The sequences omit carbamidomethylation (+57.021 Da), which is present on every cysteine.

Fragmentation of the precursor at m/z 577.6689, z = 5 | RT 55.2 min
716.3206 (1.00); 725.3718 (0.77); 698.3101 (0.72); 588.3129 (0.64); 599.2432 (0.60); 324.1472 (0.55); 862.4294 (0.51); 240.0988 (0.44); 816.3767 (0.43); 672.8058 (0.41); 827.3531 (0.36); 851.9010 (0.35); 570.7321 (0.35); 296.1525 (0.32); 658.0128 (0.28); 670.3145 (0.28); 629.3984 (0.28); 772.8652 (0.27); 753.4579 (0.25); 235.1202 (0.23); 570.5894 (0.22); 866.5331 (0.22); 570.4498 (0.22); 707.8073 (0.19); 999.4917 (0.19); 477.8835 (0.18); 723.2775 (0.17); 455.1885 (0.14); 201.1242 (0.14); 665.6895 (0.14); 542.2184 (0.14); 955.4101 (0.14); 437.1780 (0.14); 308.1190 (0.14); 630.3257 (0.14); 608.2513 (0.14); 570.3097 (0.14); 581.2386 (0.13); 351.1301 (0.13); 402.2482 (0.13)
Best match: HWMSGVEQQVASLSGQCHHHGENLR
P(correct): 0.99
Modifications: only the fixed ones
Calculated mass: 2883.3042 Da
Bonds covered: 17 of 24
Precursor neutral mass: 2883.308 Da
Order not fixed by the main ion series: H1-W2, Q9-V10, G15-C17, G21-E22, N23-R25
Labelled peaks: y12^2+ = 716.3206, y6 = 725.3718, b6 = 698.3101, y5 = 588.3129, b5 = 599.2432, b2 = 324.1472, y7 = 862.4294, y14^2+ = 816.3767, y11^2+ = 672.8058, b7 = 827.3531, y15^2+ = 851.9010, a2 = 296.1525, a6 = 670.3145, y13^2+ = 772.8652, y12-NH3^2+ = 707.8073, y8 = 999.4917, y12^3+ = 477.8835, b3 = 455.1885, internal-SL = 201.1242, b4 = 542.2184, b8 = 955.4101, b3-H2O = 437.1780, y3 = 402.2482

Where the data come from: Species sampled: Homo sapiens. Sample details: material: cultured colon cancer cells; method: Q Exactive LC-MS/MS. Note that fragmentation was by HCD.